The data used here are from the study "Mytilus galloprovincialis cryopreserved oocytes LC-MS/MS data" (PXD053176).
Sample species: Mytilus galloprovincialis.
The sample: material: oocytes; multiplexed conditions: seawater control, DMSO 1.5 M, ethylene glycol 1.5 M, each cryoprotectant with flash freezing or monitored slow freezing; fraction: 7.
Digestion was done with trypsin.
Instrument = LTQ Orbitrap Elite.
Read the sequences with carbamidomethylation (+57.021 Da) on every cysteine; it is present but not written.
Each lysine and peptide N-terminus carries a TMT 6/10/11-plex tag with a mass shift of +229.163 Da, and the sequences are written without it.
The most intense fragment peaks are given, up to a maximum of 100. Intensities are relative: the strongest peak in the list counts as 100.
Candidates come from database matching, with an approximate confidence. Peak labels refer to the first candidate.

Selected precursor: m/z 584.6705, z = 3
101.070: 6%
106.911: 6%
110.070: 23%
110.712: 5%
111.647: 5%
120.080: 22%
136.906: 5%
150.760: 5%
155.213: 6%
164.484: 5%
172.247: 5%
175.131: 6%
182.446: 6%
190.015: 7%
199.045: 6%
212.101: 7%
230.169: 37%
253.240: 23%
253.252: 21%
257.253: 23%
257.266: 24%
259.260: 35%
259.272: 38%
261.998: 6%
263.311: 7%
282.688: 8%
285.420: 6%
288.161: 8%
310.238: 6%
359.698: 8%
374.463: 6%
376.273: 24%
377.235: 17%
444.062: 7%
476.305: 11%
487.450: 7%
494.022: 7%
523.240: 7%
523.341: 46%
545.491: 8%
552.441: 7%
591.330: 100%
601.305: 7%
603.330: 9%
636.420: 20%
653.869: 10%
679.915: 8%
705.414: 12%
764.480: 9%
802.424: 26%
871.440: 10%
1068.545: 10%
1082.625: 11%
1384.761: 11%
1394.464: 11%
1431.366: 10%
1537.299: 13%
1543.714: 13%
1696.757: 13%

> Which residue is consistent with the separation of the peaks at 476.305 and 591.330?
Between the peaks lies a gap of 115.025, matching aspartate (D), for which the residue mass is 115.027.

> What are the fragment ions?
y_1 +K	376.27
y_2 +F	523.34
y_3 +L	636.42
y_4 +Q	764.48
b_1 +F	377.24
b_2 +V	476.31
b_3 +D	591.33
b_5 +PN	802.42
b_6-H2O	871.44
immonium Q	101.07
immonium F	120.08
tag ion	230.17

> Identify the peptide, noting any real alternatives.
FVDPNSVQLFK - 0.99